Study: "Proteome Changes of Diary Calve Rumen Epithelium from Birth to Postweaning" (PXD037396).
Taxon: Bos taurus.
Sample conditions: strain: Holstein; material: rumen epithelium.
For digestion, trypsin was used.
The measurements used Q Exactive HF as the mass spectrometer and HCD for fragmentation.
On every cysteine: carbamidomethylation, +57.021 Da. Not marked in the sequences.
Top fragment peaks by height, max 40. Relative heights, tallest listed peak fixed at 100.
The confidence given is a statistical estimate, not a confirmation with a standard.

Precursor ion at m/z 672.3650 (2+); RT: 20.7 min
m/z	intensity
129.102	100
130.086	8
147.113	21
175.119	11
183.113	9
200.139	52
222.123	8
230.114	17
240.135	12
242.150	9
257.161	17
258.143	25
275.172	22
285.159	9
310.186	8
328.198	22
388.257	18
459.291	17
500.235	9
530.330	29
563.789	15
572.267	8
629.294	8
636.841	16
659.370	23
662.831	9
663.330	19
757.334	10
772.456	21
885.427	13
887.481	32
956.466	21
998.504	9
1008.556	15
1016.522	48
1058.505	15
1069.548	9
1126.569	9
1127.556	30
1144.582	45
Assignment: AKQEDLEAALQK
Posterior probability: 0.99
Modifications: none | Formula: C57H98N16O21 | Monoisotopic mass: 1342.7092 Da | Intensity explained: 82% | Taxon: Bos taurus
Explained peaks:
147.11: y1
275.17: y2
388.26: y3
459.29: y4
530.33: y5
659.37: y6
772.46: y7
887.48: y8
1016.52: y9
1144.58: y10
636.84: y11++
200.14: b2
328.20: b3
572.27: b5
885.43: b8
956.47: b9
1069.55: b10
129.10: y1-H2O
130.09: y1-NH3
257.16: y2-H2O
258.14: y2-NH3
998.50: y9-H2O
1126.57: y10-H2O
1127.56: y10-NH3
563.79: y10-H2O++
183.11: b2-NH3
310.19: b3-H2O
242.15: int(LQ)